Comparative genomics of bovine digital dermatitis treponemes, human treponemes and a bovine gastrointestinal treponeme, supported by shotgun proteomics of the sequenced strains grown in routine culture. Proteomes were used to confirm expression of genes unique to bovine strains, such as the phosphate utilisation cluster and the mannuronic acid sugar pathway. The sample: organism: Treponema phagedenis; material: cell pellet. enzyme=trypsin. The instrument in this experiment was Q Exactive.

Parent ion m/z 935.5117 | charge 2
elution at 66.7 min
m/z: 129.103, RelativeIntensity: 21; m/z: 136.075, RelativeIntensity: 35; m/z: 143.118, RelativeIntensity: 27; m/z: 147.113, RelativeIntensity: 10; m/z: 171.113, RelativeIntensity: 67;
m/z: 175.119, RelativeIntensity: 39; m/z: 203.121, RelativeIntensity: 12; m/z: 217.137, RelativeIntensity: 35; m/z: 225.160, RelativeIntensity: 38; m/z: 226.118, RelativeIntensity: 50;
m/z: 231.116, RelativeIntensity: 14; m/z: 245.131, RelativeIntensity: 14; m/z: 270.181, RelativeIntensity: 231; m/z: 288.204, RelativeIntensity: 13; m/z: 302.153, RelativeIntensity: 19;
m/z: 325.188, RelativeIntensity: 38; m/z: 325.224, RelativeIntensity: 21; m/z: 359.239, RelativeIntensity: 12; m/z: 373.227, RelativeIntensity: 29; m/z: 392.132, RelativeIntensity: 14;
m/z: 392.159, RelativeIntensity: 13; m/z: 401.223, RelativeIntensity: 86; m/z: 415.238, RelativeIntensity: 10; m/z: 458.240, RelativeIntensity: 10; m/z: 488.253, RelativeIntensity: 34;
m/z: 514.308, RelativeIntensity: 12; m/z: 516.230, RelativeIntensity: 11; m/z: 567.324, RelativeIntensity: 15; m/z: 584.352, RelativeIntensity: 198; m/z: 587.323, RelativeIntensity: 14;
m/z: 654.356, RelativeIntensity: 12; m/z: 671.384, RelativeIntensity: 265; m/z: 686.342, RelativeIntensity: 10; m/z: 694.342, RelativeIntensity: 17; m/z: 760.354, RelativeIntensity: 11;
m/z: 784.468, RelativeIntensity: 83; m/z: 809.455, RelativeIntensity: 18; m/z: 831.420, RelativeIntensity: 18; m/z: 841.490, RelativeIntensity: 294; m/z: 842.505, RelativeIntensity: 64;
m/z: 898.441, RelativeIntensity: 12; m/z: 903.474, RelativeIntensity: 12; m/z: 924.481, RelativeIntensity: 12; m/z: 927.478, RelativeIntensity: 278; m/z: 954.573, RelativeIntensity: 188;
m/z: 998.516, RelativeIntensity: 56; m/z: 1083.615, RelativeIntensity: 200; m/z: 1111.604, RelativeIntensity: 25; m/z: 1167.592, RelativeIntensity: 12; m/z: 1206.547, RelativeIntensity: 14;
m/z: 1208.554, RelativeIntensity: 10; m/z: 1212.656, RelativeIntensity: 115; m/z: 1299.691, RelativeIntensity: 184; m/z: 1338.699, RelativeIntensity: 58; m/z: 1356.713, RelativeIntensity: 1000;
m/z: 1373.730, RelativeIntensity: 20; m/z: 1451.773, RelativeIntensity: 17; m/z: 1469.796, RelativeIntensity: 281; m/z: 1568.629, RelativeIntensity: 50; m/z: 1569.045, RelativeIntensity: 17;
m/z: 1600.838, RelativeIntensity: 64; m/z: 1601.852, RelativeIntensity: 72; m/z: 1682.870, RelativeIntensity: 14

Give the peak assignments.
175.119 = y1 +R, 288.204 = y2 +L, 359.239 = y3 +A, 584.352 = y5 +PQ, 671.384 = y6 +S, 784.468 = y7 +L, 841.490 = y8 +G, 954.573 = y9 +L, 1083.615 = y10 +E, 1212.656 = y11 +E, 1299.691 = y12 +S, 1356.713 = y13 +G, 1469.796 = y14 +I, 1600.838 = y15 +M, 171.113 = b2 +GI, 270.181 = b3 +V, 401.223 = b4 +M, 514.308 = b5 +I, 567.324 = y5-NH3, 654.356 = y6-NH3, 1338.699 = y13-H2O, 1682.870 = y16-NH3, 898.441 = b9-H2O, 143.118 = a2, 373.227 = a4, 203.121 = VM-CO internal, 217.137 = MI-CO internal, 226.118 = PQ internal, 231.116 = VM internal, 245.131 = MI internal, 302.153 = MIG internal, 1601.852 = y15 isotope

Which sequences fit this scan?
GIVMIGSEELGLSPQALR
Estimated confidence: 99%

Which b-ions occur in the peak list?
b2, b3, b4 and b5.

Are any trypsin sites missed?
None.

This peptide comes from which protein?
TrmH family RNA methyltransferase (FUT82_01125, A0AAE6IRC8, Treponema phagedenis), residues 209 to 226.

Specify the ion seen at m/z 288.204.
The m/z 288.204 peak is y2, meaning the last 2 residues (LR), charge 1+.